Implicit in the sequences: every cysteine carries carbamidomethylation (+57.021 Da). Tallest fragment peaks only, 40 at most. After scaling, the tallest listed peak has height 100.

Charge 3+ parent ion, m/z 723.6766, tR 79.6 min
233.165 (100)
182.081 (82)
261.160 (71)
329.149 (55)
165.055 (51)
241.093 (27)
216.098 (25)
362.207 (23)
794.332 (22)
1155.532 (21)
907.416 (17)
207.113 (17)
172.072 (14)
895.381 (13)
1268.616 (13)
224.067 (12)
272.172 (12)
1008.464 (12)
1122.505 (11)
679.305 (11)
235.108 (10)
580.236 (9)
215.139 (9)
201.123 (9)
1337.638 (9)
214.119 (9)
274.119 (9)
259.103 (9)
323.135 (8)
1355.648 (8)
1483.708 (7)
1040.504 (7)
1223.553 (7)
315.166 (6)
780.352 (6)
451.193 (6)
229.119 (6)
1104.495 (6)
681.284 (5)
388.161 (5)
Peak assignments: 182.08 -> y1+ | 329.15 -> y2+ | 261.16 -> b2+ | 362.21 -> b3+ | 1040.50 -> b9+ | 1155.53 -> b10+ | 1268.62 -> b11+ | 1355.65 -> b12+ | 1483.71 -> b13+ | 1337.64 -> b12-H2O+ | 233.17 -> a2+ | 172.07 -> internal-NG | 201.12 -> internal-IS | 207.11 -> internal-SF-CO | 214.12 -> internal-VN | 215.14 -> internal-LT | 216.10 -> internal-SQ | 229.12 -> internal-EV | 235.11 -> internal-SF | 241.09 -> internal-NGS-H2O | 259.10 -> internal-NGS | 315.17 -> internal-SQV | 451.19 -> internal-PSEH | 580.24 -> internal-PSEHE | 679.31 -> internal-PSEHEV
Proposed sequence: FLTPSEHEVDISQVNGSFY, probability 0.99
PTMs: none | Chemical formula: C98H141N23O33 | Calculated monoisotopic mass: 2168.0062 Da | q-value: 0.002 | Neutral mass: 2168.008 Da

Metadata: The proteins were cleaved with trypsin. MS used: Q Exactive.